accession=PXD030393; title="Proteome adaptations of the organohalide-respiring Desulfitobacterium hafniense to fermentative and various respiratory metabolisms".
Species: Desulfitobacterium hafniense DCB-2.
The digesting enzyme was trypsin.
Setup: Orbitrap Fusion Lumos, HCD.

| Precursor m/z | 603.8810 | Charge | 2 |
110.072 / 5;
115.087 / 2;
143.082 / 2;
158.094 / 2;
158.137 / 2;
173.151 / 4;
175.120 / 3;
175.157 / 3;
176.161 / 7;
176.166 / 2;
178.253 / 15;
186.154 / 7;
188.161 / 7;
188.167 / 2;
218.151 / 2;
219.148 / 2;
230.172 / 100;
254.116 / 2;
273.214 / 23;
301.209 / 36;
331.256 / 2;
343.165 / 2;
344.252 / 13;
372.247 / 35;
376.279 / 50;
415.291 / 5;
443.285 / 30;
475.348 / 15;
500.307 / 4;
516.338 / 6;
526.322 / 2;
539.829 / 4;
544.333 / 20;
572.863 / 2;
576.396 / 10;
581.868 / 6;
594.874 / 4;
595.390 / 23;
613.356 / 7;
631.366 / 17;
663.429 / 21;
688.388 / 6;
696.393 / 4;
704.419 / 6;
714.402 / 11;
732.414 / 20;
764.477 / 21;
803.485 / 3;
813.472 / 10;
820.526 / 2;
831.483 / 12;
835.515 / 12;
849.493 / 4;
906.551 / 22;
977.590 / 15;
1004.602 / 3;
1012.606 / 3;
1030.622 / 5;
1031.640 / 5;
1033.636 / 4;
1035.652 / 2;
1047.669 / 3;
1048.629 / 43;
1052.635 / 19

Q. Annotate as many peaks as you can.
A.
376.279	y1 +K[TMT6plex]
475.348	y2 +V
576.396	y3 +T
663.429	y4 +S
764.477	y5 +T
835.515	y6 +A
906.551	y7 +A
301.209	b1 +[TMT6plex]-A
372.247	b2 +A
443.285	b3 +A
544.333	b4 +T
631.366	b5 +S
732.414	b6 +T
831.483	b7 +V
526.322	b4-H2O
613.356	b5-H2O
714.402	b6-H2O
813.472	b7-H2O
273.214	a1
344.252	a2
415.291	a3
516.338	a4
704.419	a6
803.485	a7
594.874	precursor-H2O++
115.087	internal-AA-CO
143.082	internal-AA
230.172	tag ion

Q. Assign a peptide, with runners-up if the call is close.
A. [TMT6plex]-AAATSTVK[TMT6plex]
Posterior probability: 99%